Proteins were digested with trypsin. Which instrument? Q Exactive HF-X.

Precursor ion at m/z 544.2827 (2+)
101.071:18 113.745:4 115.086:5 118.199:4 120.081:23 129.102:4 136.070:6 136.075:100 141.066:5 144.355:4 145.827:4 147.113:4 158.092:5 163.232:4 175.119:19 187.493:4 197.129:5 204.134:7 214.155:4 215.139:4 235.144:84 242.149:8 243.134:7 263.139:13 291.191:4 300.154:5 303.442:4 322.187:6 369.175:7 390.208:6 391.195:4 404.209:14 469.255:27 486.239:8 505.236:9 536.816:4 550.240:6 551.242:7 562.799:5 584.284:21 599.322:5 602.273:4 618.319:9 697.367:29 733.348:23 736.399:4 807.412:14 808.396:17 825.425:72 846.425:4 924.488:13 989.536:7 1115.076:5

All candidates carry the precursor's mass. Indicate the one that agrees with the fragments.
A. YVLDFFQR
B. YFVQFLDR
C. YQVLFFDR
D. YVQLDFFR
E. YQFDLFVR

Final answer: D, YVQLDFFR. Matching b and y ions: 4 for A, 2 for B, 5 for C, 9 for D and 2 for E.

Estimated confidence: high, 99%
Assigned peaks: 175.119 y1; 322.187 y2; 469.255 y3; 584.284 y4; 697.367 y5; 825.425 y6; 924.488 y7; 263.139 b2; 391.195 b3; 158.092 y1-NH3; 807.412 y6-H2O; 808.396 y6-NH3; 404.209 y6-H2O 2+; 235.144 a2; 214.155 int QL-CO; 242.149 int QL; 101.071 Imm-Q; 120.081 Imm-F; 136.075 Imm-Y